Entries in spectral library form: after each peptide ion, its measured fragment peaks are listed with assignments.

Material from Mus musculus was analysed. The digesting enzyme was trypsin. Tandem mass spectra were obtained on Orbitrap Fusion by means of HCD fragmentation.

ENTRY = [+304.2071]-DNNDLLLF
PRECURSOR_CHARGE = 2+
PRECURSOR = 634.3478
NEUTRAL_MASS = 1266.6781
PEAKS
- 101.071: 19
- 102.055: 36
- 104.053: 38
- 120.081: 120 <imm(F)>
- 136.076: 79
- 149.514: 20
- 149.524: 23
- 149.532: 19
- 149.542: 31
- 149.551: 64
- 149.561: 134
- 149.572: 92
- 149.582: 57
- 149.591: 24
- 149.609: 28
- 166.086: 37 <y1>
- 173.496: 34
- 173.503: 22
- 183.149: 25
- 199.181: 35 <int LL-CO>
- 212.104: 24
- 227.175: 31 <int LL>
- 230.113: 22
- 230.170: 32
- 231.098: 21
- 237.969: 20
- 241.082: 34
- 258.109: 25
- 279.171: 72 <y2>
- 305.215: 66 <tag ion>
- 320.156: 22
- 324.668: 57
- 331.232: 24
- 333.146: 20
- 365.156: 52
- 373.669: 42
- 376.252: 49
- 382.181: 119
- 388.288: 21
- 420.243: 96 <b1>
- 446.731: 37
- 451.321: 194
- 504.312: 134
- 525.300: 43
- 534.286: 79 <b2>
- 564.404: 43
- 648.328: 69 <b3>
- 661.459: 56
- 672.364: 33
- 746.327: 22 <b4-NH3>
- 762.354: 73
- 763.356: 1000 <b4>
- 801.411: 83
- 806.423: 19
- 848.444: 52 <a5>
- 859.424: 22
- 875.438: 33
- 876.440: 484 <b5>
- 961.531: 24 <a6>
- 963.492: 20
- 964.479: 42
- 989.523: 153 <b6>
- 1217.203: 22
- 1217.418: 21
Conf.: confident

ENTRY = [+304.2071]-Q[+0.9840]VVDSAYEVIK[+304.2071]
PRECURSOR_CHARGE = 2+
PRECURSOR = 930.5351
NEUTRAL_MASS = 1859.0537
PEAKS
- 110.072: 73
- 120.081: 86
- 136.076: 110 <imm(Y)>
- 173.494: 693
- 173.504: 1000
- 175.119: 103
- 199.181: 167
- 227.176: 303
- 230.097: 95
- 230.171: 160
- 258.092: 178
- 280.486: 78
- 303.295: 75
- 305.215: 198 <tag ion>
- 310.214: 336
- 315.114: 72
- 323.226: 116
- 328.224: 312
- 388.289: 88
- 418.301: 93
- 434.259: 463 <b1>
- 434.288: 73 <y1-NH3>
- 451.322: 701 <y1>
- 476.571: 103
- 476.620: 85
- 476.673: 161
- 476.712: 109
- 505.331: 121 <a2>
- 533.329: 261 <b2>
- 548.373: 113
- 564.407: 317 <y2>
- 632.394: 186 <b3>
- 663.475: 210 <y3>
- 678.356: 103
- 710.323: 117
- 746.366: 88
- 747.422: 410 <b4>
- 771.880: 154
- 792.516: 146 <y4>
- 832.248: 166
- 834.454: 118 <b5>
- 895.446: 95
- 905.495: 198 <b6>
- 921.530: 180 <precursor-H2O²⁺>
- 955.584: 143 <y5>
- 1068.553: 223 <b7>
- 1104.535: 202
- 1113.647: 216 <y7>
- 1161.557: 219
- 1197.599: 455 <b8>
- 1228.673: 135 <y8>
- 1296.669: 428 <b9>
- 1409.745: 103 <b10>
- 1418.641: 428
- 1419.646: 445
- 1426.814: 112 <y10>
- 1427.518: 82
- 1427.788: 85
- 1698.683: 177
- 1698.937: 119
- 1699.928: 164
- 1702.694: 195
- 1702.952: 114
- 1704.944: 157
Conf.: confident

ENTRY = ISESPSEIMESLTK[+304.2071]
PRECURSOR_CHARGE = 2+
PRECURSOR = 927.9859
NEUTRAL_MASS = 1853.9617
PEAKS
- 112.176: 53
- 113.148: 53
- 136.076: 109
- 143.641: 54
- 148.322: 63
- 157.098: 65 <int SP-CO>
- 167.082: 86 <int SP-H2O>
- 168.797: 64
- 173.128: 74 <a2>
- 173.500: 1000
- 176.482: 81
- 183.114: 94 <b2-H2O>
- 185.093: 175 <int SP>
- 190.054: 125
- 200.799: 63
- 201.123: 155 <b2>
- 213.087: 79
- 230.172: 111
- 261.091: 73 <int ME>
- 286.103: 85 <int SES-H2O>
- 296.125: 234 <int ESP-H2O>
- 303.762: 70
- 304.116: 102 <int SES>
- 305.216: 154 <tag ion>
- 314.135: 363 <int ESP>
- 356.145: 79
- 372.181: 75
- 383.157: 104
- 399.224: 127
- 417.198: 99 <b4>
- 427.219: 168 <int PSEI>
- 427.401: 83
- 445.174: 86
- 451.322: 735 <y1>
- 477.047: 142
- 477.087: 159
- 477.120: 81
- 491.279: 73
- 508.341: 119
- 539.326: 81
- 552.370: 613 <y2>
- 625.291: 84
- 651.437: 90
- 655.414: 103
- 665.453: 329 <y3>
- 687.309: 81
- 712.314: 84 <b7-H2O>
- 714.384: 89
- 730.331: 122 <b7>
- 752.486: 671 <y4>
- 825.129: 81
- 863.514: 103 <y5-H2O>
- 881.530: 408 <y5>
- 898.212: 90
- 964.524: 115
- 1012.568: 720 <y6>
- 1093.428: 77
- 1125.656: 295 <y7>
- 1254.688: 83 <y8>
- 1341.724: 82 <y9>
- 1438.771: 123 <y10>
- 1571.165: 84
- 1626.139: 82
- 1691.894: 92
Conf.: confident

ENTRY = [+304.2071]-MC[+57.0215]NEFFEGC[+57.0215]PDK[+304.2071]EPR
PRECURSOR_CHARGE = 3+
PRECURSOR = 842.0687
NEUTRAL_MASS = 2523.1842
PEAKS
- 102.055: 52 <imm(E)>
- 120.081: 225 <imm(F)>
- 173.502: 437
- 175.119: 201 <y1>
- 230.170: 158
- 237.931: 45
- 249.124: 49
- 272.172: 1000 <y2>
- 275.082: 72 <int C[+57.0215]N>
- 305.215: 125 <tag ion>
- 360.262: 49
- 401.216: 49 <y3>
- 404.124: 47 <int C[+57.0215]NE>
- 408.260: 118 <a1>
- 417.264: 235 <y4²⁺>
- 420.192: 52
- 436.256: 309 <b1>
- 476.652: 49
- 476.762: 49
- 476.800: 73
- 489.990: 43
- 523.305: 55 <y6²⁺>
- 524.910: 44
- 562.354: 53 <int K[+304.2071]E>
- 596.289: 103 <b2>
- 631.831: 153 <y8²⁺>
- 672.383: 80
- 673.385: 99
- 678.402: 60
- 679.401: 62
- 696.350: 73 <y9²⁺>
- 710.334: 149 <b3>
- 747.079: 50
- 833.520: 205 <y4>
- 836.068: 59 <precursor-H2O³⁺>
- 839.374: 308 <b4>
- 843.923: 71
- 931.527: 44 <y5-NH3>
- 958.451: 92 <a5>
- 986.443: 286 <b5>
- 991.478: 66
- 996.940: 44
- 1044.978: 137 <y14²⁺>
- 1045.599: 264 <y6>
- 1105.514: 103 <a6>
- 1113.030: 57
- 1127.016: 124 <b13²⁺>
- 1133.510: 76 <b6>
- 1148.518: 55
- 1173.529: 77
- 1174.524: 87
- 1176.535: 103
- 1181.538: 63
- 1182.035: 373
- 1184.540: 296
- 1185.544: 534
- 1205.628: 55 <y7>
- 1262.651: 201 <y8>
- 1391.704: 80 <y9>
- 1438.110: 63
- 1527.707: 66
- 1538.766: 126 <y10>
- 1685.834: 95 <y11>
- 1691.702: 81 <b11>
Conf.: confident

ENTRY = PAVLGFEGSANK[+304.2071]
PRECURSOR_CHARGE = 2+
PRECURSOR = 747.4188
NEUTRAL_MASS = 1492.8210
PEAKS
- 101.071: 75
- 110.072: 185
- 120.081: 137 <imm(F)>
- 136.076: 151
- 141.103: 262 <a2>
- 169.098: 1000 <b2>
- 173.499: 467
- 175.120: 179
- 230.171: 220
- 233.182: 75
- 254.151: 100
- 268.167: 853 <b3>
- 305.216: 197 <tag ion>
- 335.151: 94
- 353.256: 132 <a4>
- 375.212: 74
- 381.251: 95 <b4>
- 388.289: 122
- 388.713: 117
- 410.279: 89
- 451.322: 373 <y1>
- 462.232: 72
- 473.272: 250
- 482.277: 111
- 490.799: 79
- 504.797: 268
- 508.790: 82
- 523.358: 75
- 554.331: 168
- 557.348: 74
- 565.366: 333 <y2>
- 593.326: 165
- 603.866: 153
- 634.377: 308
- 636.402: 198 <y3>
- 661.388: 141
- 679.366: 100
- 683.882: 123
- 692.394: 266
- 714.879: 396
- 715.380: 496
- 719.335: 176
- 723.435: 135 <y4>
- 749.415: 342
- 776.419: 139
- 780.457: 556 <y5>
- 796.929: 73
- 862.501: 87
- 871.526: 143
- 873.472: 334
- 891.491: 117 <y6-H2O>
- 909.500: 362 <y6>
- 935.413: 95
- 1036.459: 305
- 1056.567: 210 <y7>
- 1113.591: 511 <y8>
- 1135.527: 134
- 1206.564: 116
- 1226.675: 210 <y9>
- 1267.612: 119
- 1268.617: 207
- 1271.632: 81
- 1272.628: 162
- 1274.630: 140
Conf.: confident